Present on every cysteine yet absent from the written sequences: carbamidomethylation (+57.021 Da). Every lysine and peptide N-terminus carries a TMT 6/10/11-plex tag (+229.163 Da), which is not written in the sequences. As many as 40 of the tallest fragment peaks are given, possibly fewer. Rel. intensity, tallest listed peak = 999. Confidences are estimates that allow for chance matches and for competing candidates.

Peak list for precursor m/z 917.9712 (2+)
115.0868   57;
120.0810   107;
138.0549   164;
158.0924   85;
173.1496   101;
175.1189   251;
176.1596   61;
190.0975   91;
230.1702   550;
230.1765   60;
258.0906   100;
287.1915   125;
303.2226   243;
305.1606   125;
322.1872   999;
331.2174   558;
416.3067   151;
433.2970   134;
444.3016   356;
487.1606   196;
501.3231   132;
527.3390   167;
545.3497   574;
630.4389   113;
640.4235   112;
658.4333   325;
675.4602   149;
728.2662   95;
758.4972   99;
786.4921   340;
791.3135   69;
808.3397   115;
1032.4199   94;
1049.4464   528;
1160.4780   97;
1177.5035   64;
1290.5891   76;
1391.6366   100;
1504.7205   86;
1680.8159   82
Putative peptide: TITLQPGSPCNDFR
Est. probability: 99%
Next best: none
Calculated mass: 1833.9246 Da
Matched intensity: 84%
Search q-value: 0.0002
Protein: Disintegrin and metalloproteinase domain-containing protein 10 (ADAM10, O14672)
Location: 623-636
Precursor neutral mass: 1833.928 Da
Stretches of unproven order: P6-S8, P9-D12
Peaks accounted for:
mz,ion
322.19,y2
545.35,b3
331.22,b1
230.17,cleaved tag
1049.45,y9
444.30,b2
786.49,b5
658.43,b4
175.12,y1
303.22,a1
487.16,int PCND
527.34,b3-H2O
416.31,a2
305.16,y2-NH3
808.34,y6
630.44,a4
640.42,b4-H2O
120.08,imm. F
258.09,int PC
1391.64,y12
758.50,a5
1160.48,y10-NH3
1032.42,y9-NH3
1504.72,y13
158.09,y1-NH3
1290.59,y11
791.31,y6-NH3
1177.50,y10

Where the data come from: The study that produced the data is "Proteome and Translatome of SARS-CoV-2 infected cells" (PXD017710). Species of origin: Homo sapiens. Peptides were produced with trypsin as the protease. MS/MS on Q Exactive HF, fragmentation by HCD.